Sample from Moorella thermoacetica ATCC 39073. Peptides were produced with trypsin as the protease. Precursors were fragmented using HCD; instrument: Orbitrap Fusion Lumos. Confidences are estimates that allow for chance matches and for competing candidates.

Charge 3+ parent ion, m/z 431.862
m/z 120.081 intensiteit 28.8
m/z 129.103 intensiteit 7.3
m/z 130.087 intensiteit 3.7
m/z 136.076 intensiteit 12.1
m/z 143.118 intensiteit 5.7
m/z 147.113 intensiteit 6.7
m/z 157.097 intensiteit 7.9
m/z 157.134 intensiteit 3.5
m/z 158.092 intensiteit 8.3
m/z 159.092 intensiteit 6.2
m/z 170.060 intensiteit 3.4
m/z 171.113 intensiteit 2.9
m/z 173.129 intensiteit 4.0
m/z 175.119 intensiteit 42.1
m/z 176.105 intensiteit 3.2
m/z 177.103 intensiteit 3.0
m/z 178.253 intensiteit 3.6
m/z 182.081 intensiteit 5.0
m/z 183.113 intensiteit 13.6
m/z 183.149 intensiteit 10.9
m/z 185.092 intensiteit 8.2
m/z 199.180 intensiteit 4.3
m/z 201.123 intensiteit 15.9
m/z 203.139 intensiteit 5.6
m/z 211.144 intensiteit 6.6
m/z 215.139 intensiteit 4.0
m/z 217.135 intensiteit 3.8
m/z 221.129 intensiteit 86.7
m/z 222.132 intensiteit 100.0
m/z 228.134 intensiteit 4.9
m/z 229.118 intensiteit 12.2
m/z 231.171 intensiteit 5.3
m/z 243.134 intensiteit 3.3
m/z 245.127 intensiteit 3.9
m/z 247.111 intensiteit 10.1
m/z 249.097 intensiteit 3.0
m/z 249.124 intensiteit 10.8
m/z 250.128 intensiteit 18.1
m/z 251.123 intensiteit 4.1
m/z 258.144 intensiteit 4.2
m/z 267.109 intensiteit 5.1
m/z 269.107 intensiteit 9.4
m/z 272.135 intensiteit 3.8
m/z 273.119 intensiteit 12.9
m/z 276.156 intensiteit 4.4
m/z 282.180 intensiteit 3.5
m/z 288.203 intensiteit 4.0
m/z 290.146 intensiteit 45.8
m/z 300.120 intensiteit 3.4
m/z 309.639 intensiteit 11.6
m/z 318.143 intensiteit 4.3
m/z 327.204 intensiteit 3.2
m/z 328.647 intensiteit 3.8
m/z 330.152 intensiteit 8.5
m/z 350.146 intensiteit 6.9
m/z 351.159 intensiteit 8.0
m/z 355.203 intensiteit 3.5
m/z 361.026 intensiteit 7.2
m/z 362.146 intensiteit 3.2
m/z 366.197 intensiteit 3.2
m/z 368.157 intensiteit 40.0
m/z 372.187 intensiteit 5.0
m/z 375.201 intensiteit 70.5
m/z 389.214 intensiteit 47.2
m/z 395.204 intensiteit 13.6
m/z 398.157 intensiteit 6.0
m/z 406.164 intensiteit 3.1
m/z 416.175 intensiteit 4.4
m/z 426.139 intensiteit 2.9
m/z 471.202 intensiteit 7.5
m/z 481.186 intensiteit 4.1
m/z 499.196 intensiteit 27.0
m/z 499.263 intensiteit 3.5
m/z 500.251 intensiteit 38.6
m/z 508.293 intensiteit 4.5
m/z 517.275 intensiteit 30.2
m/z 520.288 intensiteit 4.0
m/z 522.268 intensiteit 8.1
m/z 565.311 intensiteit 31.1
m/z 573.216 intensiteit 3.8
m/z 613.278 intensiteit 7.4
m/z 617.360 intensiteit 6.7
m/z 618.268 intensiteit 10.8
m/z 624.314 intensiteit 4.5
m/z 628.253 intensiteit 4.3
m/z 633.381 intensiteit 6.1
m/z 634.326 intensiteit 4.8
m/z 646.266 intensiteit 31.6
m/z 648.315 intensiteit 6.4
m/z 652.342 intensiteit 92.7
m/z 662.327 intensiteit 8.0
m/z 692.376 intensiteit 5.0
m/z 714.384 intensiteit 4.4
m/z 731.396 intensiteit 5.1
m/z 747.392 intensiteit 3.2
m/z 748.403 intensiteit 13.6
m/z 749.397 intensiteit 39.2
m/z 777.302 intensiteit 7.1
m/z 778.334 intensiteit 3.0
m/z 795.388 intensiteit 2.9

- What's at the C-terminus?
  Arginine, written R.

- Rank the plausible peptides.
  TEHMFMQVDR, 0.99

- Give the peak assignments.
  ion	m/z
imm F	120.081
y1-NH3	158.092
y1	175.119
y2-H2O	272.135
y2-NH3	273.119
y2	290.146
b3-H2O	350.146
b3	368.157
y3-NH3	372.187
y3	389.214
int(HMF)	416.175
a4	471.202
b4-H2O	481.186
b4	499.196
y4-H2O	499.263
y4-NH3	500.251
y4	517.275
a5	618.268
b5-H2O	628.253
b5	646.266
y5	648.315
b6	777.302
y6	795.388
Probable co-eluting peptide: LPSGLGYR, charge 2, m/z 431.74; its peaks: b2 211.144, y3 395.204, y5 565.311, y6 652.342, y7 749.397